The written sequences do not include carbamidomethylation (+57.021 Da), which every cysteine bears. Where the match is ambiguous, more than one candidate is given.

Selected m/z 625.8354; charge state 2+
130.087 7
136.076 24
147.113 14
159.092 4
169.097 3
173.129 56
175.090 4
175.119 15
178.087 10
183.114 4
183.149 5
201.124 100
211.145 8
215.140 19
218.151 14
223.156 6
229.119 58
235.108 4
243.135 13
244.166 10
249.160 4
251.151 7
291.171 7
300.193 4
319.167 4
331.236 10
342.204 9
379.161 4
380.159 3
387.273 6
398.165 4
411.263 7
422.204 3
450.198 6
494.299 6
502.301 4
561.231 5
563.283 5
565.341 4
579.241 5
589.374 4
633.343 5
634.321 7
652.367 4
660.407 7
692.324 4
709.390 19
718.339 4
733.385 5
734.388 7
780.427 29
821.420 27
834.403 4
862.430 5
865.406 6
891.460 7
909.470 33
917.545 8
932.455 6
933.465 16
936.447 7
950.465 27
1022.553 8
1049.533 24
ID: DLIEAGSAYIAK, probability 99%
Modified residues: none
Explained intensity: 51%
Cleavages seen: 10 of 11
Protein: DNA repair protein RAD50 (A0A8R2LWW5)
Residues: 937-948
Taxon: Bombyx mori
Measured neutral mass: 1249.656 Da
Fragment ions: 147.113 [y1+ +K], 218.151 [y2+ +A], 331.236 [y3+ +I], 494.299 [y4+ +Y], 565.341 [y5+ +A], 652.367 [y6+ +S], 709.390 [y7+ +G], 780.427 [y8+ +A], 909.470 [y9+ +E], 1022.553 [y10+ +I], 229.119 [b2+ +DL], 342.204 [b3+ +I], 130.087 [y1-NH3+], 891.460 [y9-H2O+], 201.124 [a2+], 215.140 [internal-IE-CO], 235.108 [internal-AY], 243.135 [internal-IE], 379.161 [internal-GSAY], 136.076 [immonium Y]
Further peaks fit a co-eluting peptide: SIVESTMDVIR/2 at m/z 625.33, with 175.119 [y1+], 300.193 [b3+], 387.273 [y3+], 502.301 [y4+], 633.343 [y5+], 734.388 [y6+], 821.420 [y7+], 950.465 [y8+], 1049.533 [y9+]

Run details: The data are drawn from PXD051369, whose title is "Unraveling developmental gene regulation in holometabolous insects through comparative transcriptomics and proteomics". Biological source: Bombyx mori. Cleaved with trypsin. Instrument: Orbitrap Exploris 480 (fragmentation by HCD).